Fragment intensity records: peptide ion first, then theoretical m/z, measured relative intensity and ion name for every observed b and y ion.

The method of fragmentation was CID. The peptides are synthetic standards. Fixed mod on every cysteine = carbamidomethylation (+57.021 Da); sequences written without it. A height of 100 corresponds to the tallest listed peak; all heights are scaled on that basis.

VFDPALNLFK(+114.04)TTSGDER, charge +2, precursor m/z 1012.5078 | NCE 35
304.162	17	y2
362.171	2	b3
419.188	2	y3
476.210	9	y4
530.261	4	b5
563.242	13	y5
643.345	14	b6
664.290	21	y6
691.339	2	y11²⁺
747.881	6	y12²⁺
757.388	10	b7
765.337	55	y7
774.906	9	b13²⁺
783.400	2	y13²⁺
803.417	2	b14²⁺
831.926	100	y14²⁺
860.931	1	b15²⁺
870.472	16	b8
889.439	22	y15²⁺
962.974	7	y16²⁺
1017.540	3	b9
1154.544	43	y9
1259.678	15	b10
1267.628	20	y10
1360.726	9	b11
1381.671	37	y11
1461.774	4	b12
1494.755	9	y12
1548.806	4	b13
1565.792	2	y13
1605.827	1	b14
1662.845	4	y14
1720.854	7	b15
1777.871	1	y15
1849.897	2	b16

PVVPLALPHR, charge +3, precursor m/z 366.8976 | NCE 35
156.593	1	y2²⁺
175.119	3	y1
197.128	6	b2
205.119	31	y3²⁺
261.661	9	y4²⁺
296.197	5	b3
297.180	3	y5²⁺
312.178	5	y2
393.250	3	b4
402.248	13	y7²⁺
409.231	100	y3
451.782	29	y8²⁺
462.787	1	b9²⁺
501.316	2	y9²⁺
506.334	9	b5
522.315	7	y4
577.371	70	b6
593.352	4	y5
690.455	8	b7

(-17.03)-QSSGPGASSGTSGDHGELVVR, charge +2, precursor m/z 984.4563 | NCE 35
343.125	2	b4
373.256	8	y3
440.178	3	b5
486.340	22	y4
497.199	42	b6
534.775	2	y10²⁺
568.236	25	b7
585.299	1	y11²⁺
613.810	3	y12²⁺
615.382	8	y5
648.758	4	b15²⁺
655.268	9	b8
657.326	9	y13²⁺
672.404	52	y6
677.269	1	b16²⁺
700.842	21	y14²⁺
736.360	9	y15²⁺
742.300	1	b9
764.871	4	y16²⁺
798.332	1	b18²⁺
799.322	2	b10
809.463	100	y7
813.398	60	y17²⁺
841.908	29	y18²⁺
885.424	17	y19²⁺
897.400	1	b20²⁺
900.369	4	b11
924.490	12	y8
1068.543	43	y10
1159.450	1	b14
1169.591	21	y11
1226.612	44	y12
1296.509	27	b15
1313.644	42	y13
1353.530	5	b16
1400.676	57	y14
1471.714	7	y15
1482.573	13	b17
1528.735	4	y16
1595.657	11	b18
1694.725	12	b19
1793.794	18	b20

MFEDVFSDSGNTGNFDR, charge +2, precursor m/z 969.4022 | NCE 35
279.116	1	b2
290.146	2	y2
408.159	5	b3
437.214	8	y3
523.186	13	b4
551.257	9	y4
608.279	32	y5
622.254	29	b5
658.779	2	y12²⁺
708.313	2	y13²⁺
709.326	32	y6
765.826	2	y14²⁺
769.323	34	b6
823.369	14	y7
830.348	13	y15²⁺
856.355	14	b7
880.391	38	y8
903.882	28	y16²⁺
971.382	1	b8
1058.414	14	b9
1082.450	35	y10
1115.435	7	b10
1169.482	87	y11
1229.478	15	b11
1316.550	100	y12
1330.526	17	b12
1387.547	5	b13
1415.619	12	y13
1501.590	6	b14
1530.646	12	y14
1648.658	7	b15
1659.688	4	y15
1763.685	5	b16

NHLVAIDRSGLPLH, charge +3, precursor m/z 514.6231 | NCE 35
156.077	21	y1
252.109	22	b2
269.161	3	y2
312.179	1	y6²⁺
365.193	18	b3
366.214	20	y3
382.208	1	b7²⁺
390.230	9	y7²⁺
447.743	6	y8²⁺
460.259	20	b8²⁺
464.262	9	b4
479.298	15	y4
503.775	28	b9²⁺
532.286	5	b10²⁺
535.299	4	b5
536.319	2	y5
539.804	23	y10²⁺
588.828	21	b11²⁺
589.338	79	y11²⁺
623.351	8	y6
637.354	37	b12²⁺
645.880	100	y12²⁺
648.383	8	b6
693.896	92	b13²⁺
714.410	3	y13²⁺
763.410	3	b7
779.452	2	y7
1078.600	1	y10
1176.648	3	b11
1177.669	2	y11